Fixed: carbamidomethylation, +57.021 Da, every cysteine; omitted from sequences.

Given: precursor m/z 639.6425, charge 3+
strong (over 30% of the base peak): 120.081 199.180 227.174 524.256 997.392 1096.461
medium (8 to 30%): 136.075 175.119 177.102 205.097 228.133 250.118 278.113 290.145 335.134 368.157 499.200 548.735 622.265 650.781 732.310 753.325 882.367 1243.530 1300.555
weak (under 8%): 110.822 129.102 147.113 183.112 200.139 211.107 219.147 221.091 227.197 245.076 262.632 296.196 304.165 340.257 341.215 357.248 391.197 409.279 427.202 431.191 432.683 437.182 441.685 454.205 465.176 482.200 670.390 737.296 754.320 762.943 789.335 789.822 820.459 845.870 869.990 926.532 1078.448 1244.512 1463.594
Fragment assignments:
199.180: a2
227.174: b2
997.392: y8
524.256: y4
1096.461: y9
120.081: imm(F)
228.133: LN internal
650.781: y11²⁺
1300.555: y11
882.367: y7
250.118: NY-CO internal
175.119: y1
732.310: y12²⁺
278.113: NY internal
753.325: y6
548.735: y9²⁺
136.075: imm(Y)
205.097: y3-H2O²⁺
335.134: NYG internal
290.145: y2
1243.530: y10
499.200: y8²⁺
368.157: y6-H2O²⁺
622.265: y10²⁺
789.335: y13²⁺
391.197: LNY internal
441.685: y7²⁺
262.632: y4²⁺
427.202: y3
341.215: LLN internal
482.200: NYGF internal
200.139: LN-CO internal
221.091: YG internal
340.257: b3
845.870: y14²⁺
304.165: GFV internal
432.683: y7-H2O²⁺
245.076: DE internal
1078.448: y9-H2O
Proposed sequence: LLLNYGFVDEDNPHDR
Confidence: high
Modified residues: none
Chemical formula: C85H125N23O28
Mass error: -0.4 ppm
Bonds covered: 13 of 15
Taxon: Marchantia polymorpha
Precursor neutral mass: 1915.906 Da

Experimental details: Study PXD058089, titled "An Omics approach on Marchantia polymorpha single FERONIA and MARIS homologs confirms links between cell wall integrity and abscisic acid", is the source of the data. The sample was obtained from Marchantia polymorpha. The digesting enzyme was trypsin. Fragment spectra were generated by HCD and measured on Q Exactive Plus.